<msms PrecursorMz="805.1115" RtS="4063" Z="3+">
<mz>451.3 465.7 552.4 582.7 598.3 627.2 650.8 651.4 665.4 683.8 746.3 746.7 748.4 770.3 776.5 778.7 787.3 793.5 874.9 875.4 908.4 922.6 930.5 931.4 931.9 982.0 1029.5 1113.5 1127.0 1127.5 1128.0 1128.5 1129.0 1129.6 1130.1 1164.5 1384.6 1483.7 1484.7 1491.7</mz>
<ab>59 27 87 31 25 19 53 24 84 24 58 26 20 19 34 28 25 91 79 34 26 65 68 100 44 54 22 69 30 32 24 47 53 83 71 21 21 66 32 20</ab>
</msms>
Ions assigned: y1 +K[TMTpro] (451.3), y2 +T (552.4), y3 +L (665.4), y4 +Q (793.5), y5 +H (930.5), y5^2 (465.7), y6 +V (1029.5), y9^2 +GTI (650.8), b4 (748.4), b7 +YSD (1113.5), b10 +GTI (1384.6), b11 +V (1483.7), b13^2 +HQ (874.9), b14^2 +L (931.4), b15^2 +T (982.0), y4-NH3 (776.5), b10-H2O^2 (683.8), b14-H2O^2 (922.6), y14^3 or b9-H2O^2 (627.2), b11 iso1 (1484.7)
Ranking:
- [TMTpro]-ETVNYSDGTIVHQLTK[TMTpro]: 99%
Modifications: a TMTpro tag on the N-terminus and a TMTpro tag on K16
Molecular formula: C94[13C]14H175N23[15N]4O34
Precursor mass error: -0.8 ppm
Explained intensity: 60%
Bonds covered: 8 of 15
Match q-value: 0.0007
Source protein: Streptogrisin-C (Serine protease C) (SGPC) (KY5_6144, A0A291QHT4)
Taxon: Streptomyces formicae
Observed mass: 2412.313 Da
Termini: one end was not made by the enzyme
Order not shown by the fragments: E1-N4, Y5-D7, G8-I10

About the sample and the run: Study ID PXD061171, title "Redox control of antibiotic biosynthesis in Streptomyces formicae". Species of origin: Streptomyces formicae. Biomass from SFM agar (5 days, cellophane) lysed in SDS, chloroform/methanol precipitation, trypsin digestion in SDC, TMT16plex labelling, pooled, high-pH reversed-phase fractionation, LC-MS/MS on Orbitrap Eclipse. The sample: material: whole-cell biomass; medium: SFM agar; time: 5 days growth. The sample was digested using trypsin. MS2 spectra: CID, acquired on Orbitrap Eclipse. Fragments were measured at unit resolution, so match them within 0.5 m/z.